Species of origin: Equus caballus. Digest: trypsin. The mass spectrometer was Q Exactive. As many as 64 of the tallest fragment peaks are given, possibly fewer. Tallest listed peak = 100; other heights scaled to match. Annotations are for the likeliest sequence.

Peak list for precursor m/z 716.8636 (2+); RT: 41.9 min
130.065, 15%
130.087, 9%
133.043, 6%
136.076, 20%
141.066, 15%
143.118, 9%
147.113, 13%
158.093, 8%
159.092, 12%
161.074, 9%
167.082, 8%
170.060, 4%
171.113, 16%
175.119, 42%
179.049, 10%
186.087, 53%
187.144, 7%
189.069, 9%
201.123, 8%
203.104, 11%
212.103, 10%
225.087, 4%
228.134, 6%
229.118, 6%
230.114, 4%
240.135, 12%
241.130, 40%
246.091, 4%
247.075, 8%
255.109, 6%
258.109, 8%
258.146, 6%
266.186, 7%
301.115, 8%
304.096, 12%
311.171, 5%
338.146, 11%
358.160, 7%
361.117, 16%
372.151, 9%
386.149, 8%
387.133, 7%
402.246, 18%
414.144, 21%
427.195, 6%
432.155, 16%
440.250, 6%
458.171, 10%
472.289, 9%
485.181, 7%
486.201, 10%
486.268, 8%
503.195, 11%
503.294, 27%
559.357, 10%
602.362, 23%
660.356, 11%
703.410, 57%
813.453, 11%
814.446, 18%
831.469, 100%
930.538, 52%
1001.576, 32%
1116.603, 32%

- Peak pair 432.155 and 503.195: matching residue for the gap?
  Gap: 71.040 | Match: alanine (A) | Residue mass: 71.037

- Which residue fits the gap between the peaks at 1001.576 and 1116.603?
  The difference is 115.027, which corresponds to aspartate (D), residue mass 115.027.

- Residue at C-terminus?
  Arginine, i.e. R.

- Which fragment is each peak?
  y8 831.469, y7 703.410, b3 186.087, y9 930.538, y1 175.119, y10 1001.576, y11 1116.603, y5 503.294, y6 602.362, b5-H2O 414.144, y4 402.246, y8-NH3 814.446, int GGMD 361.117, b5 432.155, int AV 171.113, int GMD 304.096, int VTG-H2O 240.135, y8-H2O 813.453, b6 503.195, int QT-H2O 212.103, int AV-CO 143.118, int GM-CO 161.074, int GM 189.069, y5-NH3 486.268, a3 158.093, int TV 201.123, int MD 247.075, b6-H2O 485.181, int VQ 228.134, int VTG 258.146, int QT 230.114, int GGM 246.091

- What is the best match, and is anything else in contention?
  1) AGGMDAVQTVTGGLR (99%)

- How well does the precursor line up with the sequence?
  The calculated m/z comes out at 716.8643, for an error of -1.0 ppm.